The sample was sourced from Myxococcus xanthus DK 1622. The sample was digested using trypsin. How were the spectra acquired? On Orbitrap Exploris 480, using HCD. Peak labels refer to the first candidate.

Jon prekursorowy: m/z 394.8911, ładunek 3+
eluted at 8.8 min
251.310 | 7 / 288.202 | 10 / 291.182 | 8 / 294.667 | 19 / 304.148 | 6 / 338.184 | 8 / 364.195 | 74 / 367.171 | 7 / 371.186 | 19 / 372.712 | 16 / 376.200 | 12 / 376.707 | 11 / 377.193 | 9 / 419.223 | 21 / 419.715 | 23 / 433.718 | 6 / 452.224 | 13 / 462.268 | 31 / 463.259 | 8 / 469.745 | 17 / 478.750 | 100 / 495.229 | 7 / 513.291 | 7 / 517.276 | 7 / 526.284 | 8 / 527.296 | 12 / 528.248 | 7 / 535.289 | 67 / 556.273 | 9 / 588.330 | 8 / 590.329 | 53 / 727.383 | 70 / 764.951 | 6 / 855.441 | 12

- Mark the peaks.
  288.20: y2; 364.20: y6^2; 367.17: TQH internal; 419.22: y7-18^2; 419.72: y7-17^2; 462.27: y4; 469.75: y8-18^2; 478.75: y8^2; 495.23: TQHQ internal; 526.28: y9-18^2; 535.29: y9^2; 590.33: y5; 727.38: y6; 855.44: y7

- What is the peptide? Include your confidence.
  1) IITQHQSSIR - 99%

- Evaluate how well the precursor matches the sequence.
  -0.2 ppm, based on a calculated m/z of 394.8912.

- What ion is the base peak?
  The peak at m/z 478.750 is y8^2: the last 8 residues (TQHQSSIR), charge 2+.

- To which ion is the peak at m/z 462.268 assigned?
  At m/z 462.268: y4, corresponding to the last 4 residues (SSIR), charge 1+.

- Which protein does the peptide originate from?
  KAP NTPase domain-containing protein (MXAN_2894, Q1D8B8), residues 871 to 880.